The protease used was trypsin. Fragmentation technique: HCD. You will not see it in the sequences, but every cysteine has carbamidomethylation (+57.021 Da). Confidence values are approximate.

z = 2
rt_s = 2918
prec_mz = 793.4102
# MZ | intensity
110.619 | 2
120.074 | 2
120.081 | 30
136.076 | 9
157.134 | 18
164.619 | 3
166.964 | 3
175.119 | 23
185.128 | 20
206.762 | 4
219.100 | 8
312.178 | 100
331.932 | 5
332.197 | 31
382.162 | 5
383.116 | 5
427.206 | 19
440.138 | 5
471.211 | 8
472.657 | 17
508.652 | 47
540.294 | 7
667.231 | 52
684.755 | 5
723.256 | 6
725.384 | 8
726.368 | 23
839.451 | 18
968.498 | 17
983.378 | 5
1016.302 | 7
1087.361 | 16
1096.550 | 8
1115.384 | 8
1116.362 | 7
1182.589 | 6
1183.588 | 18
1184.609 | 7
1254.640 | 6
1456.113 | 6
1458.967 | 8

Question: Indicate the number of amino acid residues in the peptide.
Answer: The peptide is 13 residues long.

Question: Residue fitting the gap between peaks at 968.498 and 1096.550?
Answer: The separation is 128.052, consistent with glutamine (Q) at residue mass 128.059.

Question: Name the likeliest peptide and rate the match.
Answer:
1) ALFASQELWLN(deam)HR | 0.99

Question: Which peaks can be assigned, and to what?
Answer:
m/z 120.08: F immonium
m/z 157.13: a2+
m/z 175.12: y1+
m/z 185.13: b2+
m/z 312.18: y2+
m/z 332.20: b3+
m/z 427.21: y3+
m/z 540.29: y4+
m/z 726.37: y5+
m/z 839.45: y6+
m/z 968.50: y7+
m/z 1096.55: y8+
m/z 1183.59: y9+

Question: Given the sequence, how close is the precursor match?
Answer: Calculated m/z: 793.4097; error: +0.6 ppm.

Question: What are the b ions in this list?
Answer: b2 and b3.